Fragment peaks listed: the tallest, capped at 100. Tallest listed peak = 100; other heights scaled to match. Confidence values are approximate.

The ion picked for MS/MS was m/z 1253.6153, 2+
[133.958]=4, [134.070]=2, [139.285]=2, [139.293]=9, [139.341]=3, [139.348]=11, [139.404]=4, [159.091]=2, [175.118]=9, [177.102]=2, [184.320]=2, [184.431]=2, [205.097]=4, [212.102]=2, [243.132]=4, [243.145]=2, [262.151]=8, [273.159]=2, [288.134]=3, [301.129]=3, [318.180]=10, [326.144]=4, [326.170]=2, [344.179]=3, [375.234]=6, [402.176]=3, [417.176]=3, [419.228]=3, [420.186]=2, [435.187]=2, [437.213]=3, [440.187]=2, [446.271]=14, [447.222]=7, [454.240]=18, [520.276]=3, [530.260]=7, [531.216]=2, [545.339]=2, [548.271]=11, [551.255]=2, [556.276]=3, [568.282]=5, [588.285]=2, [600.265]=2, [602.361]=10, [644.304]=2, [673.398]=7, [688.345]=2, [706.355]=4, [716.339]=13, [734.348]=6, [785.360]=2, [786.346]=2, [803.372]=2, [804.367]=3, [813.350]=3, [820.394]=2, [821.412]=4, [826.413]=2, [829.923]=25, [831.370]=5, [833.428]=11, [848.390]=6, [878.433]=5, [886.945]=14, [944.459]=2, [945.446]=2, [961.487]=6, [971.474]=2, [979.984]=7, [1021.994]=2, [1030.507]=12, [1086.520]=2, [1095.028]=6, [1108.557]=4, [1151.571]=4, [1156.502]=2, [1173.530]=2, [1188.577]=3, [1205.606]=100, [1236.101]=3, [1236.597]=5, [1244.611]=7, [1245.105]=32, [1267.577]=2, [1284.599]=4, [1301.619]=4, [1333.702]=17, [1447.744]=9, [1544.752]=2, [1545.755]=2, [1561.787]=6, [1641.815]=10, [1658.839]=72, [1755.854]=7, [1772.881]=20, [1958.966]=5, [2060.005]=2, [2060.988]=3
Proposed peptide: GFIETWNPNNKPFQC(+57.02)AGVALSR
Confidence: 0.99
Formula: C112H168N32O32S
Calculated mass: 2505.2223 Da
Backbone bonds with an ion: 20 of 21
Termini: one end was not made by the enzyme
Order taken from the database: G1-F2
Peak annotations: 159.091: immonium W; 175.118: y1; 177.102: a2; 205.097: b2; 212.102: int(NP); 243.132: int(IE); 243.145: int(NK); 262.151: y2; 288.134: int(TW); 301.129: int(WN); 318.180: b3; 326.144: int(NPN); 326.170: int(IET-18); 344.179: int(IET); 375.234: y3; 402.176: int(TWN); 417.176: int(ETW); 419.228: a4; 440.187: int(NPNN); 446.271: y4; 447.222: b4; 454.240: int(PNNK); 520.276: a5; 530.260: b5-18; 531.216: int(ETWN); 545.339: y5; 548.271: b5; 602.361: y6; 673.398: y7; 706.355: a6; 716.339: b6-18; 734.348: b6; 820.394: a7; 821.412: y15-17^2; 829.923: y15^2; 831.370: b7-17; 833.428: y8; 848.390: b7; 878.433: y16-17^2; 886.945: y16^2; 944.459: y9-17; 945.446: b8; 961.487: y9; 971.474: y17-17^2; 979.984: y17^2; 1030.507: y18^2; 1086.520: y19-17^2; 1095.028: y19^2; 1108.557: y10; 1151.571: y20^2; 1156.502: b10-17; 1173.530: b10; 1188.577: y11-17; 1205.606: y11; 1244.611: prec-18^2; 1245.105: prec-17^2; 1284.599: b11-17; 1301.619: b11; 1333.702: y12; 1447.744: y13; 1544.752: y14-17; 1545.755: b13; 1561.787: y14; 1641.815: y15-17; 1658.839: y15; 1755.854: y16-17; 1772.881: y16; 1958.966: y17; 2060.005: y18

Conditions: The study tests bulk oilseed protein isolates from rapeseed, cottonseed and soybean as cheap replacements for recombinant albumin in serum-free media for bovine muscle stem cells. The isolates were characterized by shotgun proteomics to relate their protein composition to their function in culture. The sample: organism: Glycine max; material: soybean protein isolate; extract: alkaline extraction, acid precipitation, soluble at pH 7.2, ultrafiltration 3 kDa. The peptides come from proteins digested with trypsin. These are HCD spectra acquired on Orbitrap Exploris 480.